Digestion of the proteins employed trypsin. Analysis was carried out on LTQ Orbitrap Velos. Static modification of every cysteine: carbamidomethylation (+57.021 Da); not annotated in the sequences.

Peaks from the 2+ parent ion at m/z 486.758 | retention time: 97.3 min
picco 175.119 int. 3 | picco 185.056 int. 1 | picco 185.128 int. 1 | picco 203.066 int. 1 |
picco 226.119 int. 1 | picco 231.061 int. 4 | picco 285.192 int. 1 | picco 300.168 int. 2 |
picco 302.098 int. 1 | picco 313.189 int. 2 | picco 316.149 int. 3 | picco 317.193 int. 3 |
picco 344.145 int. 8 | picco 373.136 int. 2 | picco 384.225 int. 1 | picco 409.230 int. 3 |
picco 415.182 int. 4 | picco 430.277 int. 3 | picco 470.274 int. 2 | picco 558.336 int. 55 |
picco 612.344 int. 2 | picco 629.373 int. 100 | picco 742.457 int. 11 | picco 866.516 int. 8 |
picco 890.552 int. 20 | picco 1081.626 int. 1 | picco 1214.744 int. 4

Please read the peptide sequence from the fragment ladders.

Taking the precursor at m/z 486.758 with its charge of 2+, we get a neutral mass of 971.501 Da.

Reading from the C-terminal end, the y series starts at water plus a proton (19.018):
y1 175.119: +156.101 = R
y3 317.193: +142.074 = possibly A + A
y4 430.277: +113.084 = L/I
y ion 558.336: +128.059 = a gap consistent with Q, or A + G
y ion 629.373: +71.037 = A
y ion 742.457: +113.084 = L/I
Whole peptide (MH+) minus the last y ion: 230.05 = possibly D + D

From the N-terminus, the b series, with one proton (1.007) as its origin:
b2 231.061: +230.054 = possibly D + D
b3 344.145: +113.084 = L/I
b4 415.182: +71.037 = A

Sequence with mass gaps: <230.054>LA<128.059>L<142.074>R. L = Leu or Ile.

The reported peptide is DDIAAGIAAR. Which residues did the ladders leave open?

DD weighs 230.054, for the gap of 230.054.
AG weighs 128.059, for the gap of 128.059.
AA weighs 142.074, for the gap of 142.074.
The peptide's calculated mass is 971.504 Da.

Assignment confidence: confident
Assigned peaks:
mz,ion
175.119,y1
185.128,int IA
203.066,a2
231.061,b2
300.168,y3-NH3
313.189,int IAAG
316.149,a3
317.193,y3
344.145,b3
415.182,b4
430.277,y4
470.274,y5-NH3
558.336,y6
612.344,y7-NH3
629.373,y7
742.457,y8